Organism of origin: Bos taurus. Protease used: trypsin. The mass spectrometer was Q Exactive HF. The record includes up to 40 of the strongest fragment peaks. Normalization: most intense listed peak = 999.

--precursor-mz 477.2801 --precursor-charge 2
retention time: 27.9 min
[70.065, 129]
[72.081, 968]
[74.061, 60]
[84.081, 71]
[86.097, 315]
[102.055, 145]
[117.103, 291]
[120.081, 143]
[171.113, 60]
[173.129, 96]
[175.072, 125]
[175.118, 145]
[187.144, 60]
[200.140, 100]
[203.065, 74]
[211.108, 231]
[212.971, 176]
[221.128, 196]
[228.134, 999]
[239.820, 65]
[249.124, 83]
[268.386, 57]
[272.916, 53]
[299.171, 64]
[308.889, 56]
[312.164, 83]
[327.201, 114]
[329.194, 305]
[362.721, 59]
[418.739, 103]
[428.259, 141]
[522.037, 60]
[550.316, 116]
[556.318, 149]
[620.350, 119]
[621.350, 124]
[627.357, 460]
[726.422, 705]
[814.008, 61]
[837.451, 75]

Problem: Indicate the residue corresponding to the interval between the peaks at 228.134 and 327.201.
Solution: Measured gap 99.067 versus residue mass 99.068: a match to valine (V).

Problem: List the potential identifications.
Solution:
1. VQVAQVPGR (prob. 99%)

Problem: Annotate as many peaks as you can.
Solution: imm. P 70.065, imm. V 72.081, internal-VA 171.113, y1 175.118, a2 200.140, b2-NH3 211.108, b2 228.134, internal-QVA 299.171, y3-NH3 312.164, b3 327.201, y3 329.194, y4 428.259, y5 556.318, y6 627.357, y7 726.422, y8-NH3 837.451

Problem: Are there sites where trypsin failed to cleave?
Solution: None present.